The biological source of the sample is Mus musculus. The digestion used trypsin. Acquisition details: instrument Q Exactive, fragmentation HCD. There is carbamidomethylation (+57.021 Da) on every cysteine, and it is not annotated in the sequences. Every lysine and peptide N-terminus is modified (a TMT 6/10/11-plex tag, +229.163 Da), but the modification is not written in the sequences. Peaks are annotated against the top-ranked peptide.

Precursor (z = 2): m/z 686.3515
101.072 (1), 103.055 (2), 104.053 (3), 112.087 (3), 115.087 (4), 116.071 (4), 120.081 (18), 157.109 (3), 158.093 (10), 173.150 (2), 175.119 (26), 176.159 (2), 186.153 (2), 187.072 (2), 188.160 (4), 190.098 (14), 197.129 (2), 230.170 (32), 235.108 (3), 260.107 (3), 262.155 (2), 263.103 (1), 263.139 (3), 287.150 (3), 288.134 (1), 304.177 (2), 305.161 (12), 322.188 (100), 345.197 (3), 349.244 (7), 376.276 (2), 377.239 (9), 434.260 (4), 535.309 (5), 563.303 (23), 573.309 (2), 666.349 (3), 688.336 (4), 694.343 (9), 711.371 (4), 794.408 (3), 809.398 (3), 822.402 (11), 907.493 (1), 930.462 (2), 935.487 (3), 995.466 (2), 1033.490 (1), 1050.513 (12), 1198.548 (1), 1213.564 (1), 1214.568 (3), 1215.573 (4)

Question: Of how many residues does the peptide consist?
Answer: 9 residues.

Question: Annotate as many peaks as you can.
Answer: 322.188: y2; 230.170: cleaved tag; 175.119: y1; 563.303: b3; 120.081: immonium F; 305.161: y2-NH3; 1050.513: b7; 822.402: b5; 158.093: y1-NH3; 694.343: b4; 377.239: b1; 349.244: a1; 535.309: a3; 434.260: b2; 794.408: a5; 104.053: immonium M; 235.108: internal DF-CO; 112.087: immonium R-NH3; 260.107: internal MQ; 935.487: b6; 666.349: a4; 809.398: y6; 157.109: y1-H2O; 995.466: y8; 304.177: y2-H2O; 187.072: internal GE; 1033.490: b7-NH3; 907.493: a6; 263.103: internal DF; 101.072: immonium Q

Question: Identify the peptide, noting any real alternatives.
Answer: FGEMQLDFR - 0.99

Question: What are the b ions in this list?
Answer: b1, b2, b3, b4, b5, b6 and b7.